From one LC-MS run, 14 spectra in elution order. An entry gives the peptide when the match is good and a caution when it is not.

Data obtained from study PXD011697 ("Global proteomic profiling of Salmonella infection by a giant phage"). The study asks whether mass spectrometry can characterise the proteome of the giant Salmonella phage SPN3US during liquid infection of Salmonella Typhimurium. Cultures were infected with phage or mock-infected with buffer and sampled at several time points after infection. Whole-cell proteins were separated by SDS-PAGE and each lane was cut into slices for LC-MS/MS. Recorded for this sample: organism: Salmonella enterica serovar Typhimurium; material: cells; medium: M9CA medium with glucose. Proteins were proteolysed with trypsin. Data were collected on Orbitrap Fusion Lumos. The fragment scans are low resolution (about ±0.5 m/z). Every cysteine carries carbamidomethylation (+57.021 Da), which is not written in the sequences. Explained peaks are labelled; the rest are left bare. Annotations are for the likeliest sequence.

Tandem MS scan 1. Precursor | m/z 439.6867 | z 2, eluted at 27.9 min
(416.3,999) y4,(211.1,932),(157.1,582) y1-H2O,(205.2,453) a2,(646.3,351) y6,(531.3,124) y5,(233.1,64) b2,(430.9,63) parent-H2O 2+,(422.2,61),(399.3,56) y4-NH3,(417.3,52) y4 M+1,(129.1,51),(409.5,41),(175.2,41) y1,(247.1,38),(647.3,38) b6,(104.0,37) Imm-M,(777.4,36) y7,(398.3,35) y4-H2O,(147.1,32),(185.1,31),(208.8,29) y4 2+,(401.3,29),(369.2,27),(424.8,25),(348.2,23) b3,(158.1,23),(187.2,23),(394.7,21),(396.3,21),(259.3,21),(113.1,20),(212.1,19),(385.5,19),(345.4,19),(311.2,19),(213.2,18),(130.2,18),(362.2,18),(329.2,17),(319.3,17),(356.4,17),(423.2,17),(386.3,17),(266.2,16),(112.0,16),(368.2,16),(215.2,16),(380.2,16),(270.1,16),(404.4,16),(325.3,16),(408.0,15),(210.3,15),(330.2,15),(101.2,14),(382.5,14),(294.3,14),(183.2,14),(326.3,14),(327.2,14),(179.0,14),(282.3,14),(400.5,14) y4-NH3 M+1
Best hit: TMDDPSGR, 99%
PTMs: none | Monoisotopic mass: 877.3600 Da | Bonds covered: 6 of 7 | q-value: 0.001 | Neutral mass: 877.359 Da

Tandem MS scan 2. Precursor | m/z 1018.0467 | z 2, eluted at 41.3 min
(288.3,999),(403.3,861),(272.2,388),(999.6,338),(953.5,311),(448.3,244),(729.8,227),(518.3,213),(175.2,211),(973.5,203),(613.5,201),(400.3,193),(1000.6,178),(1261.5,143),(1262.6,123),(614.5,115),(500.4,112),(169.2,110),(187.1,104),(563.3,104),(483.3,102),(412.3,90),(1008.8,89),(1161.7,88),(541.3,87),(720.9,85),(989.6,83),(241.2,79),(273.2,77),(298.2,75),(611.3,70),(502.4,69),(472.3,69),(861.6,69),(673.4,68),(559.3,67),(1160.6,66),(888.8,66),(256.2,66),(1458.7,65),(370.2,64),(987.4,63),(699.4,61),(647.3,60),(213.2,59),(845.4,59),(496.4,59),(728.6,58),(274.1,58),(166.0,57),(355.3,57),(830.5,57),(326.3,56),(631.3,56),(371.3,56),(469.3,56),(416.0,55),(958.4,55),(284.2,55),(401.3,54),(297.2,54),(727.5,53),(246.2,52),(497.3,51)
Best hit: none found
Neutral mass: 2034.079 Da

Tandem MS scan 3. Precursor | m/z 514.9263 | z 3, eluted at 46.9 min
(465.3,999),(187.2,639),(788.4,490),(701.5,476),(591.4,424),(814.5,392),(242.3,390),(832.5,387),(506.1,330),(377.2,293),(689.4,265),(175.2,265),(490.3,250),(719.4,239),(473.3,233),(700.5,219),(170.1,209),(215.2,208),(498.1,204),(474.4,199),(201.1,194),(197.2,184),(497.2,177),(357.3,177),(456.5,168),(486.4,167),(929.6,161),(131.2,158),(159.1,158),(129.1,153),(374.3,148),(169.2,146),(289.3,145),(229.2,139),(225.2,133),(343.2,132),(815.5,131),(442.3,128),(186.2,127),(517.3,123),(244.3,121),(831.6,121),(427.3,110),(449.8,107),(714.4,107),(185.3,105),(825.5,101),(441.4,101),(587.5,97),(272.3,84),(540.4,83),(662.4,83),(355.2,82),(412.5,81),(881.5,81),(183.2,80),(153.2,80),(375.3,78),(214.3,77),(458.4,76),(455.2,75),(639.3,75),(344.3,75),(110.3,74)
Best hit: no confident match
Neutral mass: 1541.757 Da

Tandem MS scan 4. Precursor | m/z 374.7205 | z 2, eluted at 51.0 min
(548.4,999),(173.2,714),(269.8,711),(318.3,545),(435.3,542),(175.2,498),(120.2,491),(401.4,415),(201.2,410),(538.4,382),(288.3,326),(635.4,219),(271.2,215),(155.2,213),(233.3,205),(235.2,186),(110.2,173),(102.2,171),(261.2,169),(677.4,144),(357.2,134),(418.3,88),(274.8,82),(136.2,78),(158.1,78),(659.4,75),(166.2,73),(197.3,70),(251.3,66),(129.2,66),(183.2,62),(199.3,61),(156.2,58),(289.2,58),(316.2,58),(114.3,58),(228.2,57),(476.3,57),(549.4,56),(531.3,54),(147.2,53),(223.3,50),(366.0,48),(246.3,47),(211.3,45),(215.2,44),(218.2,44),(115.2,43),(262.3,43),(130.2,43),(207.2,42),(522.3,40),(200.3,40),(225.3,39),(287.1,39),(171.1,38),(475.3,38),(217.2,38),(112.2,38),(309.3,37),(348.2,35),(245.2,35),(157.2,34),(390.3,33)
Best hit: no reliable match
Neutral mass: 747.426 Da

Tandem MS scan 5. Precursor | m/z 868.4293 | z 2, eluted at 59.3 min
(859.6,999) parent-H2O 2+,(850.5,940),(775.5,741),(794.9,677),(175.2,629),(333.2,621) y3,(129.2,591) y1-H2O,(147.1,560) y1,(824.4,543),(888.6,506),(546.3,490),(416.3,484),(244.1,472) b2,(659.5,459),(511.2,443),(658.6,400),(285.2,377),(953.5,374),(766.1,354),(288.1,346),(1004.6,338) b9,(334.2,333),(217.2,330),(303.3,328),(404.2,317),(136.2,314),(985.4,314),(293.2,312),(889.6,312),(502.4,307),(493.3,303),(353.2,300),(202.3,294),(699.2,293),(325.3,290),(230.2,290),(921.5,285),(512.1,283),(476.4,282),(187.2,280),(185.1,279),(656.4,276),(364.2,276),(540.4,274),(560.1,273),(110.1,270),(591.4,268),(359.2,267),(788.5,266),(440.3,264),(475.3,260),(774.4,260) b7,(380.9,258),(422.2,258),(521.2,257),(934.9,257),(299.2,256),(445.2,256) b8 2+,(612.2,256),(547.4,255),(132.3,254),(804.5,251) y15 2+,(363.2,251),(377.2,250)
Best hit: KDLKAM[Oxidation]ADDGQLTADK, 60%
Neutral mass: 1734.844 Da

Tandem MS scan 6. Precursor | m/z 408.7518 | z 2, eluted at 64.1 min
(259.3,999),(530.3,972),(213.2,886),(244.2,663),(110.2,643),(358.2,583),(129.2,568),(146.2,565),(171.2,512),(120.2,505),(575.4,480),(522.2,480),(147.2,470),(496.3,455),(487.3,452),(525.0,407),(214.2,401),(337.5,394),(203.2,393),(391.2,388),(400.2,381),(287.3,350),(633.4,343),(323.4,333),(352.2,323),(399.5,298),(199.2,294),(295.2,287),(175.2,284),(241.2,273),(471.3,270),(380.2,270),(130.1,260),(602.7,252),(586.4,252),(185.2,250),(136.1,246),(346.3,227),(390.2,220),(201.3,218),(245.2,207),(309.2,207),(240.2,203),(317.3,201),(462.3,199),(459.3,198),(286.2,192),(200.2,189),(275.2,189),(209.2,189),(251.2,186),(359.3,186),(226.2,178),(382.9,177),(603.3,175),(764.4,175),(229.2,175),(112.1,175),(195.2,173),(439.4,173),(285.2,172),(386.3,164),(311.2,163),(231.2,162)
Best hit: unidentified
Neutral mass: 815.489 Da

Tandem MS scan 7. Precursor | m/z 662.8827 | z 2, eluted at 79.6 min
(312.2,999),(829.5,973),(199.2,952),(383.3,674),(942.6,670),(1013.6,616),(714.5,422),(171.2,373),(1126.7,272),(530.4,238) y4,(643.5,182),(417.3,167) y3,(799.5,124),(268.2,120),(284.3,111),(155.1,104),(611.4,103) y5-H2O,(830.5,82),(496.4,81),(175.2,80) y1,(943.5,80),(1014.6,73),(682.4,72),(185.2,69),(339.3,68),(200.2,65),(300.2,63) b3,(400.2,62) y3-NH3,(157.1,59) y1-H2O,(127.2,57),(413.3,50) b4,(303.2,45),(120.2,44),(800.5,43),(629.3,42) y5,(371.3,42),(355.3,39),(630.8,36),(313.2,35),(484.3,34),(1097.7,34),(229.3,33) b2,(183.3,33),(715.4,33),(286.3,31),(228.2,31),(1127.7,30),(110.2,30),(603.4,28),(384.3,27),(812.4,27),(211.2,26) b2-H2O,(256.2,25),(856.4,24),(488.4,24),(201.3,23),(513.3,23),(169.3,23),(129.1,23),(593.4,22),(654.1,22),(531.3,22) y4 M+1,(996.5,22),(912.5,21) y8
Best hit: VEAIPGEVIKNR, 60%
Neutral mass: 1323.751 Da

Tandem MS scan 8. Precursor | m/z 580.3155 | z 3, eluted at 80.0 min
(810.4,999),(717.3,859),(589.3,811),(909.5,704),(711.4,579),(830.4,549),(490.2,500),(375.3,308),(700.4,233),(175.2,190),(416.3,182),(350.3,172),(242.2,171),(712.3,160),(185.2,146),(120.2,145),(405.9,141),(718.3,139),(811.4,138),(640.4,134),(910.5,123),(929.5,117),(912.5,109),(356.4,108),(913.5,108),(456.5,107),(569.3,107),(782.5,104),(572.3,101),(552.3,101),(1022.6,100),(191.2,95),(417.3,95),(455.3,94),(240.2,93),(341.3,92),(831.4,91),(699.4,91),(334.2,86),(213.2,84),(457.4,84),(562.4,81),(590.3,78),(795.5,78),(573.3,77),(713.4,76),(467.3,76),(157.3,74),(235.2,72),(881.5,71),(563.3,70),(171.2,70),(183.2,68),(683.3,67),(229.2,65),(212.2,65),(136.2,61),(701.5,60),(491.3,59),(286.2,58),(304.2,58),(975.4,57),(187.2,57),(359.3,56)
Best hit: not identified
Neutral mass: 1737.925 Da

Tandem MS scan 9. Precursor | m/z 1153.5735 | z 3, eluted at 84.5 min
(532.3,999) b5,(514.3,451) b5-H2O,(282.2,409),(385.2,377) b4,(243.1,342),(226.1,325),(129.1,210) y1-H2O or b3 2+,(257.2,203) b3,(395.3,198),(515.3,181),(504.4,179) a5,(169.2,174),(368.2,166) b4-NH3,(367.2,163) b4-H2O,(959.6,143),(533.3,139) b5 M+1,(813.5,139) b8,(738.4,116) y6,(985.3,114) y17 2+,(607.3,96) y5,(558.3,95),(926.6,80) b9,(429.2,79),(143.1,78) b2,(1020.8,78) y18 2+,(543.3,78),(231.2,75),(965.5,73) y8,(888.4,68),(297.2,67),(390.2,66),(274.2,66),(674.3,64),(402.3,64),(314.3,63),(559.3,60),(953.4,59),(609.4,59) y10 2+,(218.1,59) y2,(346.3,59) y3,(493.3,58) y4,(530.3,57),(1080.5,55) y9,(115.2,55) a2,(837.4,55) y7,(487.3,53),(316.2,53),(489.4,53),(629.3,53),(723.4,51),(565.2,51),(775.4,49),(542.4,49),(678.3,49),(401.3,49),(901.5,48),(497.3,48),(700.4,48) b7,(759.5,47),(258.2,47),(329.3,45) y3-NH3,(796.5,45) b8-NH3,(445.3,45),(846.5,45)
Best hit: AANKFPAIIYGGSEAPIAIELDHDQVMNM[Oxidation]QAK, 95%
PTMs: oxidation on M29 | Monoisotopic mass: 3457.7010 Da | Bonds covered: 18 of 31 | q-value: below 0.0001 | Neutral mass: 3457.699 Da

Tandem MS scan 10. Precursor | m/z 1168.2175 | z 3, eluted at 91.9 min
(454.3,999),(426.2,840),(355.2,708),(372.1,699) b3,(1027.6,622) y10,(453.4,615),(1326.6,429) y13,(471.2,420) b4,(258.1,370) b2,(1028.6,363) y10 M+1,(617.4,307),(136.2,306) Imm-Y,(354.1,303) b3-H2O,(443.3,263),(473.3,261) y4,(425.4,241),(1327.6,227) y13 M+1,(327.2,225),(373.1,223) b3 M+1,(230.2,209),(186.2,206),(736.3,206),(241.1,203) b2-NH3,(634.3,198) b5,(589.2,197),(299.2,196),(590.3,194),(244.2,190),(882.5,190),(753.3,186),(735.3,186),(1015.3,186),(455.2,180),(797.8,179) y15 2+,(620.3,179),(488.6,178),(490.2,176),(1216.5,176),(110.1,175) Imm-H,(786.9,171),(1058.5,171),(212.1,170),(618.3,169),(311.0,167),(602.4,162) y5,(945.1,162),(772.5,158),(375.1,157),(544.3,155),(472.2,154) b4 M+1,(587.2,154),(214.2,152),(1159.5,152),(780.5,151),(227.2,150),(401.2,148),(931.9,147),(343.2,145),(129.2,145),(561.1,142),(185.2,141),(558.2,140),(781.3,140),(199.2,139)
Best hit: QENVYYYITTLNENYHMPAMPAGAEEGIRK, 90%
PTMs: none | Monoisotopic mass: 3501.6333 Da | Bonds covered: 9 of 29 | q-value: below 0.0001 | Neutral mass: 3501.631 Da

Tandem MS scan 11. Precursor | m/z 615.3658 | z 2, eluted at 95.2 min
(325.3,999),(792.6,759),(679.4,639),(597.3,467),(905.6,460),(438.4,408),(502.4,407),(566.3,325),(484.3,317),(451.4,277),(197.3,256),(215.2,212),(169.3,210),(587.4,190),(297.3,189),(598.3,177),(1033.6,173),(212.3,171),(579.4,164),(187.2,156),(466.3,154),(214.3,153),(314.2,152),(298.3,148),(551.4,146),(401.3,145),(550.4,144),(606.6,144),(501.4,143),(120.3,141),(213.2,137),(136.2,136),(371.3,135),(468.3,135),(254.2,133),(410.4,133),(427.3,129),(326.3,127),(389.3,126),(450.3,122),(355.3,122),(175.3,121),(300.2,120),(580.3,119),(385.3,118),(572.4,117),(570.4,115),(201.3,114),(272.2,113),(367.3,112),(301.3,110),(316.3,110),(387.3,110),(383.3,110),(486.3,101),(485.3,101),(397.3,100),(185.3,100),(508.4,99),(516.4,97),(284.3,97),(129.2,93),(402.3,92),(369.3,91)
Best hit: unidentified
Neutral mass: 1228.717 Da

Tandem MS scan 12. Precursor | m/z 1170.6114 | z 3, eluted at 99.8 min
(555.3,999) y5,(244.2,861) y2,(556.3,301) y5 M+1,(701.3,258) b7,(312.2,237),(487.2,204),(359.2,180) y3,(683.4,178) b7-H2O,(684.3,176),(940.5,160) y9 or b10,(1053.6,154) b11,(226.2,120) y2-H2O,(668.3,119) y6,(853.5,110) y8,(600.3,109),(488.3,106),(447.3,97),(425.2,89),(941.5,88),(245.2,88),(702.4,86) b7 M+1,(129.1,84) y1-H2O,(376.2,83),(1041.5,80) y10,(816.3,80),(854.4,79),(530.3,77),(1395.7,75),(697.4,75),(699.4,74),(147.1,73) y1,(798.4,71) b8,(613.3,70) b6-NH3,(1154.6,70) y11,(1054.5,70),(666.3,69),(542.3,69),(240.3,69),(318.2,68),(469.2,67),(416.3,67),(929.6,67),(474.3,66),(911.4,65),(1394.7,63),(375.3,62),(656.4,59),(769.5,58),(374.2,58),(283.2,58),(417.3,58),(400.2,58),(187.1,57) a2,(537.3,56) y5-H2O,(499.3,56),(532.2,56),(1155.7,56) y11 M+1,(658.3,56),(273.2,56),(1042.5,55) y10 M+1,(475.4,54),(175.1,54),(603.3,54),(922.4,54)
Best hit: TIATENAPAAIGPYVQGVDLGSMVITSGQIPVDPK, 90%
PTMs: none | Monoisotopic mass: 3508.8123 Da | Bonds covered: 11 of 34 | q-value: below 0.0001 | Neutral mass: 3508.812 Da

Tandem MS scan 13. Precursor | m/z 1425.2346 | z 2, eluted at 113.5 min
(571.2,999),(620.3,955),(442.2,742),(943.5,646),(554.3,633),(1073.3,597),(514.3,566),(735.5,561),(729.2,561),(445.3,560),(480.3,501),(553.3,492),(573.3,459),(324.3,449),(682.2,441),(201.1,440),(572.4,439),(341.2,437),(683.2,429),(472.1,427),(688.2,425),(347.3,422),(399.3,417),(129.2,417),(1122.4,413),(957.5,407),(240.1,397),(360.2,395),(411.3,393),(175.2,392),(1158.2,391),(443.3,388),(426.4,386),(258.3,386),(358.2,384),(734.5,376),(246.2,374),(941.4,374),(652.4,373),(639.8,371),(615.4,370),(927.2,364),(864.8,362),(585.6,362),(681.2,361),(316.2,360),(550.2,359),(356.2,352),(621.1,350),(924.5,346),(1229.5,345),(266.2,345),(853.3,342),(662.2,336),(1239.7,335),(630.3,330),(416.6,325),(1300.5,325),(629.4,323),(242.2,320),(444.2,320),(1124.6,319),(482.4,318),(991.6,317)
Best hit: not identified
Neutral mass: 2848.455 Da

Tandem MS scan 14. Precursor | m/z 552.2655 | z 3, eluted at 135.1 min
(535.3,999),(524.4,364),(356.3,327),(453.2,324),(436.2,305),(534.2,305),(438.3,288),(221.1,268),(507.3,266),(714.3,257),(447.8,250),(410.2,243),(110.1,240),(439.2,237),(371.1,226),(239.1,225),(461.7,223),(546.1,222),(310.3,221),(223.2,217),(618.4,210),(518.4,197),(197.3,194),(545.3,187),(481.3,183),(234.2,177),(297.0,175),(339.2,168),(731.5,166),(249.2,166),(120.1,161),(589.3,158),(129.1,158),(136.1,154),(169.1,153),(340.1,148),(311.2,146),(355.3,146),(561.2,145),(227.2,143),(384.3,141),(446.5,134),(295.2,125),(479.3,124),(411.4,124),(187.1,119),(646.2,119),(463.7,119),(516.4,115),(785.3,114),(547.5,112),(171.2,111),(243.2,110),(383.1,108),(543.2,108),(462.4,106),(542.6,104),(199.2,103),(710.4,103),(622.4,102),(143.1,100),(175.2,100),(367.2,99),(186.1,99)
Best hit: no confident match
Neutral mass: 1653.775 Da